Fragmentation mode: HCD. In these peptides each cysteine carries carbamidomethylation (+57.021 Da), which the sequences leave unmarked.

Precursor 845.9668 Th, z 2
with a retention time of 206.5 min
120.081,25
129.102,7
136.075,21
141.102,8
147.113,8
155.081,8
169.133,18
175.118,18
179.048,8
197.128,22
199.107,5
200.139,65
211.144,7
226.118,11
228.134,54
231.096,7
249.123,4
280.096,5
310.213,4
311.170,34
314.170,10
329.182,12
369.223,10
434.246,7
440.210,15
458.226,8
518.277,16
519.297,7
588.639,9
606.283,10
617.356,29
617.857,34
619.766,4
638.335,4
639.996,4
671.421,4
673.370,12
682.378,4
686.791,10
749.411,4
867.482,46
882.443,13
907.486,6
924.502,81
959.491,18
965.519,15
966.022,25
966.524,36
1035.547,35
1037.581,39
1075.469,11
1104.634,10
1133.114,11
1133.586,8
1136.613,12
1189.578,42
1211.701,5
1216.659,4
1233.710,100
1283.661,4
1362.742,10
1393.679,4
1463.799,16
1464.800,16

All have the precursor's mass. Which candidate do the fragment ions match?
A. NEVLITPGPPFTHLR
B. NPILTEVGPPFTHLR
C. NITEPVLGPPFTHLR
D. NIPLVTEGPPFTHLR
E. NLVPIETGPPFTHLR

C

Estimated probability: 0.99
Interpreted peaks: imm. F at 120.081; int GP at 155.081; int PV-CO at 169.133; y1 at 175.118; int PV at 197.128; a2 at 200.139; b2 at 228.134; int TE at 231.096; int FT at 249.123; int PVL at 310.213; b3-H2O at 311.170; b3 at 329.182; y7++ at 434.246; b4-H2O at 440.210; b4 at 458.226; y9++ at 519.297; y11++ at 617.356; y11++ iso1 at 617.857; y5 at 673.370; b7-H2O at 749.411; y7 at 867.482; y8-NH3 at 907.486; y8 at 924.502; y9 at 1037.581; y11 at 1233.710; y12 at 1362.742; y13 at 1463.799; y13 iso1 at 1464.800